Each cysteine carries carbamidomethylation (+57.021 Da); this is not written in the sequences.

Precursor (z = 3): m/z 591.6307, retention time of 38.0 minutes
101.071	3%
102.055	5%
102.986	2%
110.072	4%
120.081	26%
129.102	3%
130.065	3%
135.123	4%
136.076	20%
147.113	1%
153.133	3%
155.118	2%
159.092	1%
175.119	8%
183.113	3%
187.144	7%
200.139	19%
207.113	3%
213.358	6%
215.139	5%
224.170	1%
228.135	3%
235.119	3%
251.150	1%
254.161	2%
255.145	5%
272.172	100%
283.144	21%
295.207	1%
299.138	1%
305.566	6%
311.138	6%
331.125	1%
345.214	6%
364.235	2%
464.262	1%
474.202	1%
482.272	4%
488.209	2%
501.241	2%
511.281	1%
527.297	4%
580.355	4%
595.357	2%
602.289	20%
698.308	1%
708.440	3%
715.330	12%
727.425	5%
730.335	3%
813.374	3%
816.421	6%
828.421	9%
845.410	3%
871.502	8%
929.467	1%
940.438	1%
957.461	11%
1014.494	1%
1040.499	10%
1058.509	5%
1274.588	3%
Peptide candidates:
* NIDRTDLQ(deam)TITNDPR - 0.99
Modified residues: deamidation on Q8
Share of listed intensity explained: 56%
Bonds covered: 9 of 14
From protein: Collagen alpha-3(VI) chain (Col6a3, E9PWQ3)
Protein positions: 1574-1588
Organism: Mus musculus
Measured neutral mass: 1771.870 Da
Fragment matches:
101.071	3% <?>
102.055	5% <?>
102.986	2% <?>
110.072	4% <?>
120.081	26% <?>
129.102	3% <?>
130.065	3% <?>
135.123	4% <?>
136.076	20% <?>
147.113	1% <?>
153.133	3% <?>
155.118	2% <?>
159.092	1% <?>
175.119	8% <y1>
183.113	3% <?>
187.144	7% <internal TI-CO>
200.139	19% <a2>
207.113	3% <?>
213.358	6% <?>
215.139	5% <internal TI>
224.170	1% <?>
228.135	3% <b2>
235.119	3% <?>
251.150	1% <?>
254.161	2% <y2-H2O>
255.145	5% <y2-NH3>
272.172	100% <y2>
283.144	21% <?>
295.207	1% <?>
299.138	1% <?>
305.566	6% <?>
311.138	6% <?>
331.125	1% <internal TND>
345.214	6% <?>
364.235	2% <?>
464.262	1% <?>
474.202	1% <?>
482.272	4% <?>
488.209	2% <internal DRTD>
501.241	2% <y4>
511.281	1% <?>
527.297	4% <?>
580.355	4% <?>
595.357	2% <?>
602.289	20% <y5>
698.308	1% <b6-NH3>
708.440	3% <?>
715.330	12% <b6>
727.425	5% <?>
730.335	3% <?>
813.374	3% <?>
816.421	6% <y7>
828.421	9% <b7>
845.410	3% <?>
871.502	8% <?>
929.467	1% <a8>
940.438	1% <b8-NH3>
957.461	11% <b8>
1014.494	1% <?>
1040.499	10% <b9-H2O>
1058.509	5% <b9>
1274.588	3% <?>

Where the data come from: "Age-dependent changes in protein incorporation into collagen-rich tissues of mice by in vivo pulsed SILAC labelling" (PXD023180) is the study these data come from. Origin (species): Mus musculus. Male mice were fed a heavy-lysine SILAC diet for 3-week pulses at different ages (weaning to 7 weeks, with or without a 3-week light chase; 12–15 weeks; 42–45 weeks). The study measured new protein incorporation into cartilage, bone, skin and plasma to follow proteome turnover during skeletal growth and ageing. The sample: treatment: pulsed SILAC heavy lysine diet. Proteolytic enzyme: trypsin. Precursor fragmentation: HCD.